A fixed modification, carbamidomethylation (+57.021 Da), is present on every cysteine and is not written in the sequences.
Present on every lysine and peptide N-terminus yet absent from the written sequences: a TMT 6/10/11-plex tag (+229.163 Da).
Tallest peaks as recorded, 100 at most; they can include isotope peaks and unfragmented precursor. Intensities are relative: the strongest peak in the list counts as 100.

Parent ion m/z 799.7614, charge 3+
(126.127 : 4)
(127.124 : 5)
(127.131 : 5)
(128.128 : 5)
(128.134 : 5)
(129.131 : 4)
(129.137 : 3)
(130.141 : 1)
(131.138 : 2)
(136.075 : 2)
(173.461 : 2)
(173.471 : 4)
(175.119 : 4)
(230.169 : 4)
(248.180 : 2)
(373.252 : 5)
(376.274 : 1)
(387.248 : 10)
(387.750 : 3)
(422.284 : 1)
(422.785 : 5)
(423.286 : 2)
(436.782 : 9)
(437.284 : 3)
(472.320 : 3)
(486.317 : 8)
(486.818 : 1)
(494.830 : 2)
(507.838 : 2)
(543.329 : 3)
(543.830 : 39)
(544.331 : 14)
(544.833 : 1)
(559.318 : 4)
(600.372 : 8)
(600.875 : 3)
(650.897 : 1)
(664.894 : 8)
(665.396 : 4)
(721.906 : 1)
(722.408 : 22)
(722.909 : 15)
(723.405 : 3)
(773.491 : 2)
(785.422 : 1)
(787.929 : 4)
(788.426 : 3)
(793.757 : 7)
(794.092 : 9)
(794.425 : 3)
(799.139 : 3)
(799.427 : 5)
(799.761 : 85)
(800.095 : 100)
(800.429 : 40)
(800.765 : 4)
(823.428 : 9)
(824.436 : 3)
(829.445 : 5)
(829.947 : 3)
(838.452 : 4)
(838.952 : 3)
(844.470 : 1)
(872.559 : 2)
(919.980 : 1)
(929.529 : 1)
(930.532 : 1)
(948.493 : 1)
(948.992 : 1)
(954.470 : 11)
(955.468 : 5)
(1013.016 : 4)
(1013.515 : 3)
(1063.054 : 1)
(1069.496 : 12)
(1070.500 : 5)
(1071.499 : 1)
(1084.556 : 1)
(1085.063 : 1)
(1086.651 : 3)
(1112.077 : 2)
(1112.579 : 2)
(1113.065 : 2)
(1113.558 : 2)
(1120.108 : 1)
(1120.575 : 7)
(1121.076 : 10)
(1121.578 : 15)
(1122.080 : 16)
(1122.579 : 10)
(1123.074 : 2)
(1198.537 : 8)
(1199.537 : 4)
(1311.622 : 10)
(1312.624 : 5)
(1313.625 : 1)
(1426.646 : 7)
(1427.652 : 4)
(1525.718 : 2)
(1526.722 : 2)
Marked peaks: 175.12 = y1 +R, 373.25 = y3 +VV, 559.32 = y5 +GE, 823.43 = y7 +TY, 954.47 = y8 +M, 1069.50 = y9 +D, 1198.54 = y10 +E, 1311.62 = y11 +L, 1426.65 = y12 +D, 1525.72 = y13 +V, 773.49 = b3 +KGE, 387.25 = b3++, 872.56 = b4 +V, 436.78 = b4++, 486.32 = b5++ +V, 1086.65 = b6 +D, 543.83 = b6++, 600.37 = b7++ +L, 664.89 = b8++ +E, 722.41 = b9++ +D, 787.93 = b10++ +M, 838.45 = b11++ +T, 919.98 = b12++ +Y, 948.49 = b13++ +G, 1013.02 = b14++ +E, 1112.08 = b16++ +VV, 829.45 = b11-H2O++, 793.76 = p-H2O+++, 799.76 = p+++, 136.08 = Y immonium, 230.17 = tag ion, 126.13 = reporter, 127.12 = reporter, 127.13 = reporter, 128.13 = reporter, 128.13 = reporter, 129.13 = reporter, 129.14 = reporter, 130.14 = reporter, 131.14 = reporter, 387.75 = b3++ isotope, 437.28 = b4++ isotope, 486.82 = b5++ isotope, 544.33 = b6++ isotope, 544.83 = b6++ 2nd isotope, 600.88 = b7++ isotope, 665.40 = b8++ isotope, 722.91 = b9++ isotope, 723.41 = b9++ 2nd isotope, 788.43 = b10++ isotope, 794.09 = p-H2O+++ isotope, 794.43 = p-H2O+++ 2nd isotope, 800.10 = p+++ isotope, 800.43 = p+++ 2nd isotope, 800.77 = p+++ 3rd isotope, 824.44 = y7 isotope, 829.95 = b11-H2O++ isotope, 838.95 = b11++ isotope, 948.99 = b13++ isotope, 955.47 = y8 isotope, 1013.52 = b14++ isotope, 1070.50 = y9 isotope, 1071.50 = y9 2nd isotope, 1112.58 = b16++ isotope, 1199.54 = y10 isotope, 1312.62 = y11 isotope, 1313.63 = y11 2nd isotope, 1427.65 = y12 isotope, 1526.72 = y13 isotope
Candidates:
1) KGEVVDLEDMTYGEVVR [0.99]
Elemental formula: C99[13C]8H175N23[15N]2O34S
Calculated monoisotopic mass: 2396.2663 Da
Error: -1.6 ppm
Intensity explained: 84%
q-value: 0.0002
Protein: Fatty acid synthase subunit beta (CTHT_0037750, G0S867)
Taxon: Chaetomium thermophilum
Order not fixed by the main ion series: K1-E3

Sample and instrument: Species: Thermochaetoides thermophila. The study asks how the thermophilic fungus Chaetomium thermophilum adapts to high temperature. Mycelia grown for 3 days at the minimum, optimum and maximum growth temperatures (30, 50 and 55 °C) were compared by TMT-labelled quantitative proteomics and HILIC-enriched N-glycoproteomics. Sample details: strain: CGMCC 3.17990; material: mycelium; medium: CCM medium; time: 3 days growth; temperature: 30, 50 and 55 °C mixed in one TMT set; fraction: 9. The protein sample was treated with trypsin for digestion. Fragmentation was carried out by HCD, with Q Exactive Plus as the instrument.